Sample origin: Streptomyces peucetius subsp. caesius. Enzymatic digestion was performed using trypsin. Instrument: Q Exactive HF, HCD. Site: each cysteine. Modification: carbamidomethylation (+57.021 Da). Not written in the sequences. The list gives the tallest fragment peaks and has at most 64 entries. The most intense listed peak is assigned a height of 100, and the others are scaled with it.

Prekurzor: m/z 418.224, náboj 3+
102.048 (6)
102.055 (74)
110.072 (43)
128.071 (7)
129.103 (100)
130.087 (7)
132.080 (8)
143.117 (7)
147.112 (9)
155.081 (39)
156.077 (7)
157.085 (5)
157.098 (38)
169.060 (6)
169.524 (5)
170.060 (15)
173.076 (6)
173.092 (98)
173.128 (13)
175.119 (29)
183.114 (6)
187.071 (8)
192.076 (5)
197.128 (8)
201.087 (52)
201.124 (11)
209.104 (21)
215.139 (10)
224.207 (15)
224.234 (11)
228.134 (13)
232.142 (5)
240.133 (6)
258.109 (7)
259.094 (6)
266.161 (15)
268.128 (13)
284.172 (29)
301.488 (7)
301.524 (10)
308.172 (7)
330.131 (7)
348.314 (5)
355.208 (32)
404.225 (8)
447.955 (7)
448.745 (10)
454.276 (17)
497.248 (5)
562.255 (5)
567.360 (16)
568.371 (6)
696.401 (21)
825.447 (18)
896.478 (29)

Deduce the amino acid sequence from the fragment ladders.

The precursor at m/z 418.224, charge 3+, has a neutral mass of 1251.650 Da.

y ladder from the C-terminus, baseline water + proton = 19.018:
y1 147.112: +128.094 = K
y2 284.172: +137.060 = H
y3 355.208: +71.036 = A
y4 454.276: +99.068 = V
y5 567.360: +113.084 = L/I
y6 696.401: +129.041 = E
y7 825.447: +129.046 = E
y8 896.478: +71.031 = A
Last y ion to MH+: 356.18 = an unassigned stretch

b series from the N-terminal end, starting value H+ (1.007):
b2 201.087: +200.080 = a gap consistent with A + E
b3 258.109: +57.022 = G

Across the two ladders, b 258.109 to the complement of y 896.478: 99.08 = V

Combined: <gap 200.080>GVAEELVAHK. These steps give only the mass of each gap. Leu and Ile weigh the same, so both are written L.

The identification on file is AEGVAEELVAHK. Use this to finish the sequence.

200.080 Da is AE, whose residues add up to 200.080.
Whole peptide: calculated 1251.646 Da, measured 1251.650.

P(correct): 99%
What each peak is: imm E (102.055) | imm H (110.072) | y1-18 (129.103) | y1-17 (130.087) | y1 (147.112) | internal GV (157.098) | internal EG-18 (169.060) | a2 (173.092) | internal EG (187.071) | b2 (201.087) | internal AH (209.104) | internal GVA (228.134) | b3 (258.109) | internal EE (259.094) | y2-18 (266.161) | y2 (284.172) | internal VAH (308.172) | internal AEE (330.131) | y3 (355.208) | y7-18(2+) (404.225) | y8(2+) (448.745) | y4 (454.276) | y5 (567.360) | y6 (696.401) | y7 (825.447) | y8 (896.478)